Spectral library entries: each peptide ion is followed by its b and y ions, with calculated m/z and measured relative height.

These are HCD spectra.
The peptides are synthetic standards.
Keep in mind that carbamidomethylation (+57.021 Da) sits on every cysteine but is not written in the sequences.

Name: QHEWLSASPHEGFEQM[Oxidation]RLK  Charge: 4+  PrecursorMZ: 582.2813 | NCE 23
(147.1128 1) y1
(266.1248 4) b2
(346.1996 1) y5²⁺
(395.1674 1) b3
(430.8802 3) y10³⁺
(463.2311 12) y11³⁺
(492.2418 5) y12³⁺
(512.7659 1) y8²⁺
(515.9208 2) y13³⁺
(544.9315 8) y14³⁺
(577.2872 5) y9²⁺
(582.6262 100) y15³⁺
(644.6526 3) y16³⁺
(645.8166 6) y10²⁺
(687.6668 4) y17³⁺
(694.3307 28) b5
(694.3430 28) y11²⁺
(733.3531 4) y18³⁺
(737.8590 10) y12²⁺
(773.3776 23) y13²⁺
(781.3628 1) b6
(816.8936 20) y14²⁺
(818.3630 3) b14²⁺
(852.3999 1) b7
(873.4356 5) y15²⁺
(939.4319 1) b8

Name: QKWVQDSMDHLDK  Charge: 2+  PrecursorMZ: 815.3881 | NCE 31
(147.1128 21) y1
(257.1608 19) b2
(262.1397 44) y2
(375.2238 32) y3
(443.2401 55) b3
(512.2827 64) y4
(542.3085 13) b4
(627.3097 22) y5
(628.2798 4) b10²⁺
(684.8219 4) b11²⁺
(687.3113 12) y11²⁺
(742.3354 21) b12²⁺
(751.3588 25) y12²⁺
(758.3502 11) y6
(785.3940 4) b6
(845.3822 48) y7
(960.4091 54) y8
(1003.4666 3) b8
(1088.4677 56) y9
(1118.4935 9) b9
(1187.5361 72) y10
(1255.5525 5) b10
(1368.6365 4) b11
(1373.6155 100) y11
(1483.6635 3) b12
(1501.7104 3) y12

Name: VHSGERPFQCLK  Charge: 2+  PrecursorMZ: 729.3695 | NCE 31
(147.1128 17) y1
(237.1346 99) b2
(260.1969 12) y2
(324.1666 18) b3
(381.1881 1) b4
(420.2275 18) y3
(510.2307 4) b5
(519.7594 7) b9²⁺
(548.2861 4) y4
(567.7899 1) y9²⁺
(599.7747 40) b10²⁺
(611.3058 22) y10²⁺
(656.3168 23) b11²⁺
(666.3318 13) b6
(679.8353 88) y11²⁺
(695.3545 2) y5
(763.3846 1) b7
(792.4073 13) y6
(910.4530 6) b8
(948.5084 8) y7
(1038.5116 14) b9
(1077.5510 3) y8
(1134.5724 22) y9
(1198.5422 9) b10
(1221.6045 100) y10
(1311.6262 9) b11
(1358.6633 2) y11

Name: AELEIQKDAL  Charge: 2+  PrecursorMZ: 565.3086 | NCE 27
(132.1019 25) y1
(201.0870 100) b2
(203.1390 10) y2
(314.1711 31) b3
(318.1660 2) y3
(344.2054 3) y6²⁺
(406.7292 1) b7²⁺
(443.2137 36) b4
(446.2609 37) y4
(464.2427 15) b8²⁺
(465.2687 16) y8²⁺
(499.7613 3) b9²⁺
(529.7900 1) y9²⁺
(556.2977 33) b5
(574.3195 43) y5
(684.3563 4) b6
(687.4036 69) y6
(812.4512 1) b7
(816.4462 54) y7
(927.4782 22) b8
(929.5302 47) y8
(998.5153 28) b9
(1058.5729 2) y9

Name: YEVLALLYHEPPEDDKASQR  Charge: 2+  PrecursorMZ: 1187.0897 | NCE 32
(175.1190 10) y1
(293.1132 15) b2
(392.1816 17) b3
(505.2657 10) b4
(576.3028 15) b5
(589.3416 28) y5
(689.3868 22) b6
(704.3686 19) y6
(704.8262 5) y12²⁺
(786.3578 6) y13²⁺
(802.4709 9) b7
(819.3955 5) y7
(899.4420 4) y15²⁺
(934.9605 3) y16²⁺
(965.5342 3) b8
(991.5025 4) y17²⁺
(992.4885 4) b17²⁺
(1041.0367 4) y18²⁺
(1045.4908 6) y9
(1102.5931 10) b9
(1142.5437 100) y10
(1231.6357 36) b10
(1271.5862 20) y11
(1408.6451 28) y12
(1571.7085 16) y13
(1669.8108 3) b14
(1684.7925 9) y14

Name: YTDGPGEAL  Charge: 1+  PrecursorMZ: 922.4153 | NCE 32
(132.1019 5) y1
(203.1390 4) y2
(265.1183 9) b2
(437.1667 7) b4
(486.2558 100) y5
(534.2195 6) b5
(543.2773 37) y6
(591.2409 11) b6
(658.3043 6) y7
(720.2835 34) b7
(759.3519 7) y8
(791.3206 22) b8

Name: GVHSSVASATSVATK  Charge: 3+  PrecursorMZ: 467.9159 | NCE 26
(147.1128 8) y1
(248.1605 13) y2
(253.1527 1) y5²⁺
(284.1479 2) b6²⁺
(294.1561 10) b3
(303.6765 10) y6²⁺
(319.1976 21) y3
(319.6665 4) b7²⁺
(339.1951 4) y7²⁺
(363.1825 10) b8²⁺
(381.1881 6) b4
(382.7111 3) y8²⁺
(398.7010 5) b9²⁺
(418.2660 19) y4
(449.2249 4) b10²⁺
(467.7638 5) y10²⁺
(468.2201 17) b5
(505.2980 54) y5
(567.2885 34) b6
(606.3457 100) y6
(638.3256 37) b7
(677.3828 35) y7
(725.3577 17) b8
(764.4149 44) y8
(796.3948 8) b9
(835.4520 7) y9

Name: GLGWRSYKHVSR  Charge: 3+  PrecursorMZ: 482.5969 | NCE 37
(171.1128 10) b2
(175.1190 31) y1
(228.1343 1) b3
(249.6428 40) y4²⁺
(262.1510 23) y2
(313.6903 1) y5²⁺
(361.2194 52) y3
(438.7379 3) y7²⁺
(498.2783 51) y4
(516.7885 5) y8²⁺
(570.3147 5) b5
(609.8282 7) y9²⁺
(626.3733 10) y5
(638.3389 100) y10²⁺
(657.3467 5) b6
(694.8809 2) y11²⁺
(789.4366 5) y6
(820.4100 4) b7
(876.4686 12) y7
(948.5050 17) b8

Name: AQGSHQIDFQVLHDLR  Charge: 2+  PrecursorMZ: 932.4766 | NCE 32
(175.1190 22) y1
(200.1030 7) b2
(288.2030 100) y2
(344.1565 4) b4
(403.2299 18) y3
(481.2154 24) b5
(540.2889 23) y4
(609.2739 37) b6
(653.3729 24) y5
(722.3580 19) b7
(752.4413 13) y6
(760.9020 19) y12²⁺
(804.4181 9) y13²⁺
(832.9288 19) y14²⁺
(837.3849 15) b8
(880.4999 14) y7
(984.4534 11) b9
(1027.5684 35) y8
(1112.5120 5) b10
(1142.5953 47) y9
(1211.5803 6) b11
(1255.6793 41) y10
(1324.6644 8) b12
(1383.7379 30) y11
(1520.7969 5) y12
(1576.7502 12) b14

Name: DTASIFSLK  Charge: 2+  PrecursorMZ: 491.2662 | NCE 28
(147.1128 7) y1
(217.0819 38) b2
(260.1969 6) y2
(288.1190 3) b3
(304.1943 1) y5²⁺
(347.2289 15) y3
(347.7103 1) y6²⁺
(375.1510 4) b4
(383.2289 2) y7²⁺
(433.7527 1) y8²⁺
(494.2973 31) y4
(607.3813 21) y5
(635.3035 1) b6
(694.4134 72) y6
(765.4505 100) y7
(866.4982 1) y8